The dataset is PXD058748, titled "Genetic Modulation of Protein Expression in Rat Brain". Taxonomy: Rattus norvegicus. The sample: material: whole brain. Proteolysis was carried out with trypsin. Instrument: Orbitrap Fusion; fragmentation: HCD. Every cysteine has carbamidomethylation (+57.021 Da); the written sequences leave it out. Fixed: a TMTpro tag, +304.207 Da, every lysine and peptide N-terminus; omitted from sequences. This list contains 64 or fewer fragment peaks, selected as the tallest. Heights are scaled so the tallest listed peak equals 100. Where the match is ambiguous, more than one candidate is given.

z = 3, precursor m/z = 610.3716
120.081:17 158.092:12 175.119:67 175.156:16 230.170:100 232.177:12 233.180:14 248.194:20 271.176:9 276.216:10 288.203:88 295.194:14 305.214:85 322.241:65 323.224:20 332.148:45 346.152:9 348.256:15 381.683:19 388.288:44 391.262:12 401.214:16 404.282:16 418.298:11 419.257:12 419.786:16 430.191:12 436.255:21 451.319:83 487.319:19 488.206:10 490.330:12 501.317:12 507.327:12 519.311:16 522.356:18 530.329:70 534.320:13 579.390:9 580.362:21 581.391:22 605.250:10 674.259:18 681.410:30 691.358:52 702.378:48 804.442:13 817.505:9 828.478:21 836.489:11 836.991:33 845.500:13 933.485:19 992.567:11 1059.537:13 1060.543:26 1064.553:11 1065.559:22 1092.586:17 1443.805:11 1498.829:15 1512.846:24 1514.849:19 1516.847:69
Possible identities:
#1 KTYFTEK, probability 90%
Mods: only the fixed ones | Mass error: +0.7 ppm | Intensity explained: 19% | Bonds covered: 6 of 6 | Protein's organism: Rattus norvegicus | Observed mass: 1828.093 Da | Stretches of unproven order: none
Ions assigned:
120.081 17 imm(F)
158.092 12 unknown
175.119 67 unknown
175.156 16 unknown
230.170 100 unknown
232.177 12 unknown
233.180 14 unknown
248.194 20 unknown
271.176 9 unknown
276.216 10 unknown
288.203 88 unknown
295.194 14 unknown
305.214 85 tag ion
322.241 65 unknown
323.224 20 unknown
332.148 45 unknown
346.152 9 unknown
348.256 15 unknown
381.683 19 unknown
388.288 44 unknown
391.262 12 unknown
401.214 16 unknown
404.282 16 unknown
418.298 11 unknown
419.257 12 unknown
419.786 16 b2^2+
430.191 12 unknown
436.255 21 unknown
451.319 83 y1
487.319 19 unknown
488.206 10 unknown
490.330 12 unknown
501.317 12 b3^2+
507.327 12 unknown
519.311 16 unknown
522.356 18 unknown
530.329 70 unknown
534.320 13 unknown
579.390 9 unknown
580.362 21 y2
581.391 22 unknown
605.250 10 unknown
674.259 18 unknown
681.410 30 y3
691.358 52 unknown
702.378 48 unknown
804.442 13 unknown
817.505 9 unknown
828.478 21 y4
836.489 11 unknown
836.991 33 unknown
845.500 13 unknown
933.485 19 unknown
992.567 11 unknown
1059.537 13 unknown
1060.543 26 unknown
1064.553 11 unknown
1065.559 22 unknown
1092.586 17 y6
1443.805 11 unknown
1498.829 15 unknown
1512.846 24 unknown
1514.849 19 unknown
1516.847 69 unknown